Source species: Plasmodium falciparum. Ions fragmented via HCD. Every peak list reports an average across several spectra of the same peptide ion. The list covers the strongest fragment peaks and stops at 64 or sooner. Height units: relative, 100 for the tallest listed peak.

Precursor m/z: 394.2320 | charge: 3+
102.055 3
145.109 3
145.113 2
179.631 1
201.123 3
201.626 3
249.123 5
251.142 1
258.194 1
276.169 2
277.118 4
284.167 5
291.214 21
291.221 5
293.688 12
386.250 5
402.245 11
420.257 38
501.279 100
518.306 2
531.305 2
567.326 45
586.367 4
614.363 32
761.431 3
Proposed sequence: (+144.10)-LQDIFEK(+144.10) (possible); or (+144.10)-LQDLFEK(+144.10) (possible)
Annotation under the best match: 291.21 -> y1, 420.26 -> y2, 567.33 -> y3, 284.17 -> y3++, 258.19 -> b1, 386.25 -> b2, 501.28 -> b3, 614.36 -> b4, 761.43 -> b5, 402.25 -> y2-H2O, 201.63 -> y2-H2O++, 586.37 -> a4, 249.12 -> FE-CO internal, 277.12 -> FE internal, 102.06 -> E immonium, 145.11 -> whole tag